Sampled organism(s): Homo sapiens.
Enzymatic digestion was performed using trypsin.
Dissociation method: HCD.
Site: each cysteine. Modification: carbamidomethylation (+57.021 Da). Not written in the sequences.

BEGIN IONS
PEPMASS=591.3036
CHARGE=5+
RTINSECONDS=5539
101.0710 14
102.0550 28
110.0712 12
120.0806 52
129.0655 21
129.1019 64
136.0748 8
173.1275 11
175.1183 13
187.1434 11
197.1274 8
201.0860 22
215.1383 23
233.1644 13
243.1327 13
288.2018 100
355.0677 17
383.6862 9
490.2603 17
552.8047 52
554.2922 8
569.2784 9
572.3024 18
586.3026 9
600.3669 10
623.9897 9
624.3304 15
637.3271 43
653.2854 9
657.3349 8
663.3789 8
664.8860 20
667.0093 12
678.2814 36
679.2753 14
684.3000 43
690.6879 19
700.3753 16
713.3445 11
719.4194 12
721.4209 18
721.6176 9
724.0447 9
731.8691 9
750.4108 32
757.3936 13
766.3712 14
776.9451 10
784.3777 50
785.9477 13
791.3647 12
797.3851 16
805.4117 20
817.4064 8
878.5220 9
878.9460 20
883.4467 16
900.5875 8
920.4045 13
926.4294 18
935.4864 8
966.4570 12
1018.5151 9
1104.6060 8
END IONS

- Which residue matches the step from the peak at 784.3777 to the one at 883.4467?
  The gap equals 99.0690 and corresponds to valine (V), which has a residue mass of 99.0684.

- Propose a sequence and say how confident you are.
  AGSLKDPDVAELFFKDDPEKLFSDLR [firm, 99%]

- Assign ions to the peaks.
  288.2018 is y2, 120.0806 is imm. F, 552.8047 is y9^2, 784.3777 is b8, 637.3271 is y5, 750.4108 is y6, 102.0550 is imm. E, 215.1383 is internal EL-28, 201.0860 is internal AE, 129.0655 is b2, 805.4117 is y13^2, 878.9460 is y14^2, 690.6879 is y17^3, 572.3024 is b6, 490.2603 is y4, 883.4467 is b9, 101.0710 is a2, 766.3712 is b8-18, 243.1327 is internal EL, 175.1183 is y1, 667.0093 is y16^3, 623.9897 is y15^3, 586.3026 is y14^3, 383.6862 is b8-18^2, 935.4864 is y15^2, 1104.6060 is y9, 554.2922 is b6-18

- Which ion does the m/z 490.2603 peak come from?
  At m/z 490.2603: y4, corresponding to the last 4 residues (SDLR), charge 1+.

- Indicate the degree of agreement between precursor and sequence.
  Expected m/z 591.3056; deviation -3.4 ppm.